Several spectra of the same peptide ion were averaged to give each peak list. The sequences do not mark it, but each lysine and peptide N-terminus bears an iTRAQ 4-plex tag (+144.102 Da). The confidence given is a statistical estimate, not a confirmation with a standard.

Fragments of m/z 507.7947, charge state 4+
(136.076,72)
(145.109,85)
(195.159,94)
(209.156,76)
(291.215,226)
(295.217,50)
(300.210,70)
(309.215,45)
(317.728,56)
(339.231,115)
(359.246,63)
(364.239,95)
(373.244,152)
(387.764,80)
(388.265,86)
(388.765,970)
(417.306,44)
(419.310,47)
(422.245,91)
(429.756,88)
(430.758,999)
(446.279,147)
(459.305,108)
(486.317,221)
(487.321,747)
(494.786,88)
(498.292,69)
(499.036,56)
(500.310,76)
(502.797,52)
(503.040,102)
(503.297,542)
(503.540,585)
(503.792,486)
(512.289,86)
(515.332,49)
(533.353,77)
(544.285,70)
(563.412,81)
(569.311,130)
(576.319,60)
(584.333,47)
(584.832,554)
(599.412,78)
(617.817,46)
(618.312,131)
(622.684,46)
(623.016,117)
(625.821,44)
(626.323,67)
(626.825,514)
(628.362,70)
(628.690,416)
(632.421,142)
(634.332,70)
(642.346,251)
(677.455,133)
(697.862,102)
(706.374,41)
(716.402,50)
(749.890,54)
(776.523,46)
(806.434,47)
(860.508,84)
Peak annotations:
- y1 +K, 291.215
- y2 +K, 563.412
- y3 +N, 677.455
- y3 2+, 339.231
- y4 +V, 776.523
- y4 2+, 388.765
- y5 2+ +D, 446.279
- y6 2+ +N, 503.297
- y7 2+ +Y, 584.832
- y8 2+ +D, 642.346
- y9 2+ +Q, 706.374
- y10 2+ +S, 749.890
- y11 2+ +L, 806.434
- b1 +K, 417.306
- b1 2+, 209.156
- b3 2+ +LS, 309.215
- b4 2+ +Q, 373.244
- b5 +D, 860.508
- b5 2+, 430.758
- b6 2+ +Y, 512.289
- b7 2+ +N, 569.311
- b8 2+ +D, 626.825
- y6-NH3 2+, 494.786
- y7-NH3 2+, 576.319
- y9-NH3 2+, 697.862
- b3-H2O, 599.412
- b3-H2O 2+, 300.210
- b4-H2O 2+, 364.239
- b5-NH3 2+, 422.245
- b8-H2O 2+, 617.817
- b8-NH3 2+, 618.312
- prec-NH3 4+, 503.540
- internal VNK, 486.317
- immonium Y, 136.076
- cleaved tag, 145.109
- prec-NH3 4+ iso1, 503.792
Proposed peptide: KLSQDYNDVNKK - 99%
PTMs: only the fixed ones
Elemental formula: C78[13C]12H150N22[15N]4O26
Theoretical neutral mass: 2027.1499 Da
Residues the ladder does not order: none

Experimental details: Derived from Plasmodium falciparum. Peptides were fragmented with HCD.